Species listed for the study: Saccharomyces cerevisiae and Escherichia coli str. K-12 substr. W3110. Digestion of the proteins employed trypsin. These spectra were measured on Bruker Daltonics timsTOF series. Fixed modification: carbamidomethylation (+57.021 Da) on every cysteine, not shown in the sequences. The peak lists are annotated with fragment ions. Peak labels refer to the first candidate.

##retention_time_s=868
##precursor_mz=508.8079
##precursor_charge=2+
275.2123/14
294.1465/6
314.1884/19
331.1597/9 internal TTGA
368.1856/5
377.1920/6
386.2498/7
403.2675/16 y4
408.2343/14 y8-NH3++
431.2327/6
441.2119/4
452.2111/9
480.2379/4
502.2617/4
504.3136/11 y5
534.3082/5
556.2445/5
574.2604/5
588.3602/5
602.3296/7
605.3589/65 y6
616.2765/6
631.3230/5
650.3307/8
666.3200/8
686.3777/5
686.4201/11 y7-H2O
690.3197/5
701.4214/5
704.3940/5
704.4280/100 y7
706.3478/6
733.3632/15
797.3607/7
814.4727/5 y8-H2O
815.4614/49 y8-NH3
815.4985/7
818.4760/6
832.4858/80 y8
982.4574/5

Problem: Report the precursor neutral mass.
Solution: Mass (neutral) 1015.601 Da, computed as (m/z − 1.00728) × 2.

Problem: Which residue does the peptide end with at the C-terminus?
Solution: Lysine, K.

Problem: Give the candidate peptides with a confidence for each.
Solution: AIQVTTGAKK
Estimated confidence: 99%
Lower-ranked matches: none close

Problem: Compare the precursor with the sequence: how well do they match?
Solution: A theoretical m/z of 508.8086 puts the error at -1.3 ppm.

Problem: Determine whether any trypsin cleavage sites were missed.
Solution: 1, C-terminal to K9.

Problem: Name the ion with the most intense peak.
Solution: The identity of the m/z 704.4280 peak is y7: the last 7 residues (VTTGAKK), charge 1+.